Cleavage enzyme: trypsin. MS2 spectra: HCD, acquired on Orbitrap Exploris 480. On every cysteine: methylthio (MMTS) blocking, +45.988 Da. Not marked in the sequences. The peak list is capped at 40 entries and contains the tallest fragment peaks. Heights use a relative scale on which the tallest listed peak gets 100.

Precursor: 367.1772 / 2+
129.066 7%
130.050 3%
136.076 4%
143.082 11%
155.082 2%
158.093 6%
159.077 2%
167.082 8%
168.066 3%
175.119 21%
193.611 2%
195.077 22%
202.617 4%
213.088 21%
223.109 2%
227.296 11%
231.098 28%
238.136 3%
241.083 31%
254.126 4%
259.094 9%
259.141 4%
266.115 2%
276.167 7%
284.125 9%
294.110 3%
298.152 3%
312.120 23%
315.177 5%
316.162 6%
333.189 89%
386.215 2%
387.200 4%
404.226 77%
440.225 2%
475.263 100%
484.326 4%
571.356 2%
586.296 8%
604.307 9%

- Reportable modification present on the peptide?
  No, there is none to report.

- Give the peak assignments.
  175.119 = y1, 276.167 = y2, 333.189 = y3, 404.226 = y4, 202.617 = y4 2+, 475.263 = y5, 238.136 = y5 2+, 604.307 = y6, 259.094 = b2, 158.093 = y1-NH3, 259.141 = y2-NH3, 315.177 = y3-H2O, 316.162 = y3-NH3, 386.215 = y4-H2O, 387.200 = y4-NH3, 193.611 = y4-H2O 2+, 586.296 = y6-H2O, 241.083 = b2-H2O, 312.120 = b3-H2O, 231.098 = a2, 129.066 = int AG, 143.082 = int AA, 159.077 = int GT

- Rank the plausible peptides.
  EEAAGTR
Probability correct: 99%

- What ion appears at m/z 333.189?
  The peak at m/z 333.189 comes from y3, that is, the last 3 residues (GTR), charge 1+.

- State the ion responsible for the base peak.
  Peak m/z 475.263 -> y5: the last 5 residues (AAGTR), charge 1+.

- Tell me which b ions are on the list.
  b2.

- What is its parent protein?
  Acetyl-CoA carboxylase 1 (ACC1, Q38970), residues 654 to 660 (not unique: other genes encoding it, 15).